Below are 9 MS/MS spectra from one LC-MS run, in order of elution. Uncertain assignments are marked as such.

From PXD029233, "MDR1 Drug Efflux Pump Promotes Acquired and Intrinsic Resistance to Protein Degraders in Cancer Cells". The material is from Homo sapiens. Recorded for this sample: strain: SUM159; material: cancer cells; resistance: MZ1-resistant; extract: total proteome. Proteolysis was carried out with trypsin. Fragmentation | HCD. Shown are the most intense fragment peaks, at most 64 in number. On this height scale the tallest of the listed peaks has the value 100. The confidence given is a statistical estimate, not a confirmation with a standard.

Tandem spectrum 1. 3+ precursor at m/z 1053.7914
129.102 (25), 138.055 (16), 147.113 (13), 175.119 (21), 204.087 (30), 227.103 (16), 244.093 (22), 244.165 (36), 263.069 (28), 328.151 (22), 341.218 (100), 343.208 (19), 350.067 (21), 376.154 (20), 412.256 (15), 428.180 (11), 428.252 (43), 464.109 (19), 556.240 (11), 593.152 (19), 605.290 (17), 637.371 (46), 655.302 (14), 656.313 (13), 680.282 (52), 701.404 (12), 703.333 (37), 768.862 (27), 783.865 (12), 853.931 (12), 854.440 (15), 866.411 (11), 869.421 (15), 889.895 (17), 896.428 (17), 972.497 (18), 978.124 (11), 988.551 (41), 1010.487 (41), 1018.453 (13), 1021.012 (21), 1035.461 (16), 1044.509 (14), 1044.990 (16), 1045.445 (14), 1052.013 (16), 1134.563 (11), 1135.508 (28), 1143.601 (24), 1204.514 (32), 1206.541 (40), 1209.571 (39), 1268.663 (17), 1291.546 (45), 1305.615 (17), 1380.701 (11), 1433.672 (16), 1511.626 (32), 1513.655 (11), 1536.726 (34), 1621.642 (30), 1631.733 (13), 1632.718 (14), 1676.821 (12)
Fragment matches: 147.113 is y1, 244.165 is y2, 412.256 is y4, 637.371 is y6, 1209.571 is y12, 605.290 is y12 2+, 1536.726 is y15, 768.862 is y15 2+, 343.208 is b3, 1045.445 is b9, 680.282 is b12 2+, 1621.642 is b14, 129.102 is y1-H2O, 328.151 is int PET, 428.180 is int SDPQ
Peptide matches:
#1 RSVPC(+57.02)DSNEANEMMPETPTGDSDPQPAPK at M+2 (90%)
PTMs: carbamidomethylation on C5; Calculated mass: 3156.3434 Da; Taxon: Homo sapiens

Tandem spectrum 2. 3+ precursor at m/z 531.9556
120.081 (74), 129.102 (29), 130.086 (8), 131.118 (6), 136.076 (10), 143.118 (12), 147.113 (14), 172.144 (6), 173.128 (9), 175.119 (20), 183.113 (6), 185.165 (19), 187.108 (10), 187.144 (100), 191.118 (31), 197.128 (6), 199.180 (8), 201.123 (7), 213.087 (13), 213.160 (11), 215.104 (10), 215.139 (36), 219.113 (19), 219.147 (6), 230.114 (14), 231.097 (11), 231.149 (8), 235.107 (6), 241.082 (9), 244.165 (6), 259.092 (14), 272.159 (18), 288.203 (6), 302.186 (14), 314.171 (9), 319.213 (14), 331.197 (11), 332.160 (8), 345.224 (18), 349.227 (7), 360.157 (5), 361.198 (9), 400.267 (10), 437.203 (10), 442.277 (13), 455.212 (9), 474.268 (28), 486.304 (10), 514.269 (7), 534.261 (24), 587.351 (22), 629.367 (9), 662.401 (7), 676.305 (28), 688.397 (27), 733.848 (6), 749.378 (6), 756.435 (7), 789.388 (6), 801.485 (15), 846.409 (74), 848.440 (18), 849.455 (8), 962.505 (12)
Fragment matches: 147.113 is y1, 400.267 is y3, 662.401 is y5, 962.505 is y8, 219.113 is b2, 129.102 is y1-H2O, 130.086 is y1-NH3, 514.269 is b5-H2O, 191.118 is a2, 120.081 is imm F, 136.076 is imm Y
Peptide matches:
#1 AFVDVVNGEYVPRK at M+1 (70%)

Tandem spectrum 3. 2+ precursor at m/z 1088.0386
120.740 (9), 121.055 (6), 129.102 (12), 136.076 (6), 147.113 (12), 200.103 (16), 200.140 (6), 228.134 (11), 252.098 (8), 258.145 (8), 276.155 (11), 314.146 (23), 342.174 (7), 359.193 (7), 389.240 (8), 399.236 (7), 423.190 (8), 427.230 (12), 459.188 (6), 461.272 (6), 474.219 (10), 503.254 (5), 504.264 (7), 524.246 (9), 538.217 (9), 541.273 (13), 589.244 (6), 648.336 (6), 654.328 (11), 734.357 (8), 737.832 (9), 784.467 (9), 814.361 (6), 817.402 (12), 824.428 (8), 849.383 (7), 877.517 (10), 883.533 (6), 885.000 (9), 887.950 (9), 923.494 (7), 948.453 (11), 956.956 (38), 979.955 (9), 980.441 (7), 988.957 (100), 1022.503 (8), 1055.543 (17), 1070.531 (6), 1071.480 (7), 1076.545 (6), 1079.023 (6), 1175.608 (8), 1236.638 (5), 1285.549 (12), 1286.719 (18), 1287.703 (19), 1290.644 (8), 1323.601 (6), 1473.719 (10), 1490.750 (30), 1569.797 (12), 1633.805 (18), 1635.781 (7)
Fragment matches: 147.113 is y1, 276.155 is y2, 389.240 is y3, 504.264 is y4, 734.357 is y6, 849.383 is y7, 948.453 is y8, 1076.545 is y9, 1175.608 is y10, 1290.644 is y11, 1633.805 is y14, 817.402 is y14 2+, 200.103 is b2, 314.146 is b3, 427.230 is b4, 541.273 is b5, 129.102 is y1-H2O, 258.145 is y2-H2O, 1569.797 is y14-CH4SO, 524.246 is b5-NH3, 399.236 is a4, 1055.543 is prec-CH4SO 2+, 1079.023 is prec-NH3 2+, 342.174 is int NLN, 459.188 is int PM(+15.99)VD
Peptide matches:
#1 AQNLNPM(+15.99)VDVKVDTEDIEK at M+1 (98%)
PTMs: oxidation on M7; Calculated mass: 2173.0573 Da; Taxon: Homo sapiens

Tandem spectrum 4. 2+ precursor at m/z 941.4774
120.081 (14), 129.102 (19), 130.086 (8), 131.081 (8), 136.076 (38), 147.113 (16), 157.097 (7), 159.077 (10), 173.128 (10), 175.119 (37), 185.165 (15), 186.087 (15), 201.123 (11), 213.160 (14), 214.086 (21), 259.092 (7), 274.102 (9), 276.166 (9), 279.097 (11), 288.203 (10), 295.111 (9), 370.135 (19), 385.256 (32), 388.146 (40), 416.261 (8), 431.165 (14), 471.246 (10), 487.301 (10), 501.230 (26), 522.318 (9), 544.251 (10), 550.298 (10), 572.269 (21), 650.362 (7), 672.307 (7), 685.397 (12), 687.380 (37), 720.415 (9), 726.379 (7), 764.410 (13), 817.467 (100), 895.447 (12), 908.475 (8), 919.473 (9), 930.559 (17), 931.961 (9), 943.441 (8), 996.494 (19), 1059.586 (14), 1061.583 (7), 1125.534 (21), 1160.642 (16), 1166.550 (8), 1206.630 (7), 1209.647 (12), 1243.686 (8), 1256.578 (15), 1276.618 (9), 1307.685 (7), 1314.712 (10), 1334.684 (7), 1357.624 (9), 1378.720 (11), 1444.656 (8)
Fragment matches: 147.113 is y1, 550.298 is y4, 213.160 is b2, 471.246 is b4, 129.102 is y1-H2O, 130.086 is y1-NH3, 185.165 is a2, 120.081 is imm F
Peptide matches:
#1 LVEEIEQM(+15.99)NNLFQQK at M+3 (70%)

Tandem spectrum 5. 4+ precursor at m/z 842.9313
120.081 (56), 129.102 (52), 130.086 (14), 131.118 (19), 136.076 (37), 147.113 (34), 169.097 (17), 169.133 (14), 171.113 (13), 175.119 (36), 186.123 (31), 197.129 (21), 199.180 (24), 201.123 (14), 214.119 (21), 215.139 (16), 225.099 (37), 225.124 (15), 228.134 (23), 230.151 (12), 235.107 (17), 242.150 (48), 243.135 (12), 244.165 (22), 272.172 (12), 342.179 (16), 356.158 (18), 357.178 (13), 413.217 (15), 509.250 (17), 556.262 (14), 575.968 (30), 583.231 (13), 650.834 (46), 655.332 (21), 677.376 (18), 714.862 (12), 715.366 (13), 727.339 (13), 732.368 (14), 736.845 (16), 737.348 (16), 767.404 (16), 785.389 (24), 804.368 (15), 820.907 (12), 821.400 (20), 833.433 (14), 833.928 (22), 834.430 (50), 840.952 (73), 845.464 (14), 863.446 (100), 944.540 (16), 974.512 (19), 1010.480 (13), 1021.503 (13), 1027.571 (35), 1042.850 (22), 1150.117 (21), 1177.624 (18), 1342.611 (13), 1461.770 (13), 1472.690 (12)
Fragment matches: 175.119 is y1, 650.834 is y13 2+, 714.862 is y14 2+, 863.446 is y17 2+, 575.968 is y17 3+, 1042.850 is y29 3+, 242.150 is b2, 357.178 is b3, 225.124 is b2-NH3, 715.366 is y14 2+ M+1
Peptide matches:
#1 LQDM(+15.99)LANLRDVDELPSLQPSVGSPSRPSSSR at M+1 (55%)

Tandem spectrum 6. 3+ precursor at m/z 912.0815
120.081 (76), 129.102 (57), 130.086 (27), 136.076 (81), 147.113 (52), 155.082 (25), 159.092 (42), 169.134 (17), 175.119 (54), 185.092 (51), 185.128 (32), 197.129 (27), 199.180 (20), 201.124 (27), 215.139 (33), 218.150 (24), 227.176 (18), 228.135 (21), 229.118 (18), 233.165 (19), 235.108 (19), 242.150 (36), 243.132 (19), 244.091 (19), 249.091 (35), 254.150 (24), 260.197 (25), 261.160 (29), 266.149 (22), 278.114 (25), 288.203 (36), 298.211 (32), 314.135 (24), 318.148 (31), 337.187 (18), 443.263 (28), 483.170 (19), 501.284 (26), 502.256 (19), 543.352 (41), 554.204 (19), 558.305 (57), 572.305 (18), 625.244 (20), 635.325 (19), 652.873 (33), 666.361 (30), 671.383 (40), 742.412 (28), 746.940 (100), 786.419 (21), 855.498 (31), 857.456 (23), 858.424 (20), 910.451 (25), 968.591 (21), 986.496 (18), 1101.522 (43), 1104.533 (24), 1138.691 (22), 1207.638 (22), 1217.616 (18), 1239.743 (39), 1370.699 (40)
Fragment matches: 147.113 is y1, 218.150 is y2, 501.284 is y4, 558.305 is y5, 671.383 is y6, 786.419 is y7, 857.456 is y8, 986.496 is y9, 1101.522 is y10, 318.148 is b3, 129.102 is y1-H2O, 130.086 is y1-NH3, 201.124 is y2-NH3, 254.150 is b3-CH4SO, 228.135 is int GIG, 159.092 is imm W
Peptide matches:
#1 M(+15.99)GIGLGSENAAGPC(+57.02)NWDEADIGPWAK at M+2 (80%)

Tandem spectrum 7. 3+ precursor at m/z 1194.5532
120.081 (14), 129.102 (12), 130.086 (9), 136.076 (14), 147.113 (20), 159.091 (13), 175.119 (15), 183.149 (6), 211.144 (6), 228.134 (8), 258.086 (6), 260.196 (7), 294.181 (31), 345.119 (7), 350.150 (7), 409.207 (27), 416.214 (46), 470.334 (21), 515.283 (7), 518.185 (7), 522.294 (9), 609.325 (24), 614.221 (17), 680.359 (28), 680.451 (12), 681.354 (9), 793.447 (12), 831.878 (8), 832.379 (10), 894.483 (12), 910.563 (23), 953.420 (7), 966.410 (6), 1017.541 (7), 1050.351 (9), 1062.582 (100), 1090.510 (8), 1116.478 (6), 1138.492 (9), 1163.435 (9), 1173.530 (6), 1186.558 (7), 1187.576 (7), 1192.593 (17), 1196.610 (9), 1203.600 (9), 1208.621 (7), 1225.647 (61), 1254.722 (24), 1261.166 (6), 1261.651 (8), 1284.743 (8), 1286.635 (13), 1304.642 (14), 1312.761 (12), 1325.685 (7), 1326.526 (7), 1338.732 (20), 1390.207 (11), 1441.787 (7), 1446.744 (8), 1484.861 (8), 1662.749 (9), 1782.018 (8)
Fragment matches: 147.113 is y1, 416.214 is y4, 515.283 is y5, 1662.749 is y15, 831.878 is y15 2+, 1138.492 is y21 2+, 1090.510 is b10, 1203.600 is b11, 1304.642 is b12, 129.102 is y1-H2O, 130.086 is y1-NH3, 1286.635 is b12-H2O, 159.091 is imm W, 832.379 is y15 2+ M+1
Peptide matches:
#1 ADPNHLVDDLLTPC(+57.02)SPGDPGAIEM(+15.99)TWMDVPGDK at M+2 (30%)
#2 ADPNHLVDDLLTPC(+57.02)SPGDPGAIEMTWM(+15.99)DVPGDK at M+2 (25%)

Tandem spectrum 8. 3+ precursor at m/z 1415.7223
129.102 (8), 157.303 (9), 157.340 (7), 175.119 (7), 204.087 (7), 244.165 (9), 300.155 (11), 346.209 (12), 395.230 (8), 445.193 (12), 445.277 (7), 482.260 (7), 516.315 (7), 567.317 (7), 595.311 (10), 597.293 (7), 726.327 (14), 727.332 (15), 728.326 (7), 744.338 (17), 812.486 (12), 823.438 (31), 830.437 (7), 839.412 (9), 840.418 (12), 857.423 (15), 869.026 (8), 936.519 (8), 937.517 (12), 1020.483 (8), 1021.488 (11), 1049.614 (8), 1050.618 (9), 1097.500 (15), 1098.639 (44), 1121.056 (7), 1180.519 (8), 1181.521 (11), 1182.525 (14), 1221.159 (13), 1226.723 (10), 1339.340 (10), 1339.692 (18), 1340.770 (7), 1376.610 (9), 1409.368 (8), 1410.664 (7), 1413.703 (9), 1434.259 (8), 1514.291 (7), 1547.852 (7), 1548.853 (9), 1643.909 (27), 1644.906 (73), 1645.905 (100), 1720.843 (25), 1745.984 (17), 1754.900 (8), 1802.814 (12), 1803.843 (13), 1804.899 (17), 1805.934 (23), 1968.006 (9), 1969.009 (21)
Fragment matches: 175.119 is y1, 1098.639 is y12, 1226.723 is y13, 869.026 is y18 2+, 1221.159 is y24 2+, 1434.259 is y28 2+, 1376.610 is b12, 1802.814 is b16, 728.326 is b13-H2O 2+, 1409.368 is prec-NH3 3+
Peptide matches:
#1 IDSYQEPFTHSAPESIPDTFEDAVNILKPSTIIGVAGAGR at M+2 (60%)

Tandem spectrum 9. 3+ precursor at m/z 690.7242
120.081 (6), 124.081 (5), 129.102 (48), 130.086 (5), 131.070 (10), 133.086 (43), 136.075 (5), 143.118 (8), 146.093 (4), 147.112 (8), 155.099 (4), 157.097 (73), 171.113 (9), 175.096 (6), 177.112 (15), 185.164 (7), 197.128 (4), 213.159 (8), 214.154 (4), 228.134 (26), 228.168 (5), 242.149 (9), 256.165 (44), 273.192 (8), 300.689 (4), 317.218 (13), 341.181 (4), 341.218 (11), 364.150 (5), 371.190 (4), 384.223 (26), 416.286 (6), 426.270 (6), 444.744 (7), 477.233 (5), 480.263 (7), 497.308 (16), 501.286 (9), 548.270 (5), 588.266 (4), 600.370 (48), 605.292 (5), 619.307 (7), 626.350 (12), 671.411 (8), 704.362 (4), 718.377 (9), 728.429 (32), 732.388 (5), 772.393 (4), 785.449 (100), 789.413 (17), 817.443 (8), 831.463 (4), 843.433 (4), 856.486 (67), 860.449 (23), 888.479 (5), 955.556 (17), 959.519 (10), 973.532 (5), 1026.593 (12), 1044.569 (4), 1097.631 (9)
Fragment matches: 147.112 is y1, 317.218 is y3, 416.286 is y4, 600.370 is y6, 300.689 is y6 2+, 671.411 is y7, 728.429 is y8, 785.449 is y9, 856.486 is y10, 955.556 is y11, 1026.593 is y12, 1097.631 is y13, 157.097 is b1, 256.165 is b2, 384.223 is b3, 497.308 is b4, 626.350 is b5, 789.413 is b6, 860.449 is b7, 973.532 is b8, 1044.569 is b9, 130.086 is y1-NH3, 772.393 is b6-NH3, 129.102 is a1, 228.168 is a2, 143.118 is int AV-CO, 171.113 is int AV, 214.154 is int QI-CO, 228.134 is int VQ, 242.149 is int QI, 341.181 is int PSVG, 341.218 is int VQI, 364.150 is int EYA, 371.190 is int QIE, 477.233 is int IEYA, 136.075 is imm Y
Peptide matches:
#1 (+43.01)-LVQIEYALAAVAGGAPSVGIK (90%)
PTMs: carbamylation on the N-terminus; Calculated mass: 2069.1521 Da; Taxon: Homo sapiens